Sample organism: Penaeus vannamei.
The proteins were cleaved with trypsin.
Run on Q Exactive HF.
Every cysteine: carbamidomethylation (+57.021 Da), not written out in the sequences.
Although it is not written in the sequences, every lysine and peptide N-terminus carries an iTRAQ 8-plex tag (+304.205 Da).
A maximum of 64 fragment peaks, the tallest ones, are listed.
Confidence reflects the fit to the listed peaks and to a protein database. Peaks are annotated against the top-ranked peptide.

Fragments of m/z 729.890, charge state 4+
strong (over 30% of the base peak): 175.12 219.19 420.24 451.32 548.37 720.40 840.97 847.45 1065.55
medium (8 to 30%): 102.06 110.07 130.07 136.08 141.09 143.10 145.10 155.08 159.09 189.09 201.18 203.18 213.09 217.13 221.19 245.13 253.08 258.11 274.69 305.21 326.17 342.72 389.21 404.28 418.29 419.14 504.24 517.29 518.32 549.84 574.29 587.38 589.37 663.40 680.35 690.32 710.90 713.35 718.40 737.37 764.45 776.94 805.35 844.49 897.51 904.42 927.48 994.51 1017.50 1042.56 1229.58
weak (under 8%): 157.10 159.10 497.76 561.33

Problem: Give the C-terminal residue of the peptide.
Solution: The residue is arginine (R).

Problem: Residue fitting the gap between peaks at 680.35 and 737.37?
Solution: The spacing comes out at 57.02. That corresponds to glycine (G), residue mass 57.02.

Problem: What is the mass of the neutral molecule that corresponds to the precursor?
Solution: The neutral mass is 2915.531 Da, from (m/z − 1.00728) × 4.

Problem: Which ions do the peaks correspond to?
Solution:
136.08	Imm-Y
159.09	Imm-W
175.12	y1
326.17	internal-IPD
389.21	y3
420.24	b1
504.24	y4
517.29	b2
587.38	internal-PGK
680.35	b3
690.32	y5
710.90	b8(2+)
737.37	b4
805.35	y6
844.49	b11(2+)
904.42	y7
1017.50	y8
1229.58	y10

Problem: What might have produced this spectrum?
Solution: DPYGPPGKPGIPDIVDWDVDR (99%)
Likely also present: VNAEEFAPFITDPK (3+), giving y1 451.32, y2 548.37, y3 663.40, b4 718.40, y4 764.45, b5 847.45, b6 994.51, b7 1065.55